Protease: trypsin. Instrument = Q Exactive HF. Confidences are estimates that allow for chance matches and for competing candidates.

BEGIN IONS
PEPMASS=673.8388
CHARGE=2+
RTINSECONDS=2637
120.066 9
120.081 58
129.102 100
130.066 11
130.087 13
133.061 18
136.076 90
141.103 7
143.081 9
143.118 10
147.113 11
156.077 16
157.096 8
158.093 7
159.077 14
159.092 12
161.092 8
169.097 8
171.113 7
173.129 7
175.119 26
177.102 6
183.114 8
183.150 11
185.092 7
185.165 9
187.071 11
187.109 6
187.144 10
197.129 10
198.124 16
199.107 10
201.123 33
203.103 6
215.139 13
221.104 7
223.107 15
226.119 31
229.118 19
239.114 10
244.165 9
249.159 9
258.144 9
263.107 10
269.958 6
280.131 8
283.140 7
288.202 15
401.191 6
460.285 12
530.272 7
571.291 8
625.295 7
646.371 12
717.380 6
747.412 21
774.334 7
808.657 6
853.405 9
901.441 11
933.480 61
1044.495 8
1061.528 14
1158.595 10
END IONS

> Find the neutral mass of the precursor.
Result 1345.663 Da; calc: (m/z − 1.00728) × 2.

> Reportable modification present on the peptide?
No, none to report.

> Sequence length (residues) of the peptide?
It has 12 residues.

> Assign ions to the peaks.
[(933.480, "y8"), (175.119, "y1"), (747.412, "y6"), (288.202, "y2"), (1061.528, "y9"), (159.092, "W immonium"), (646.371, "y5"), (460.285, "y4"), (1158.595, "y10"), (258.144, "a3"), (571.291, "y10-NH3(2+)"), (161.092, "a2"), (1044.495, "y9-NH3"), (283.140, "int PQG"), (158.093, "y1-NH3")]

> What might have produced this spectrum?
{"TSPQGETWTAIR": "almost certain"}

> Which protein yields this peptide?
Laccase abr2 (abr2, E9RBR0, Aspergillus fumigatus), residues 531 to 542 (other genes whose proteins hold it: 3).

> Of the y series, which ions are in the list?
y1, y2, y4, y5, y6, y8, y9 and y10.

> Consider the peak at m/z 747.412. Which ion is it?
That peak, m/z 747.412, is y6: the last 6 residues (TWTAIR), charge 1+.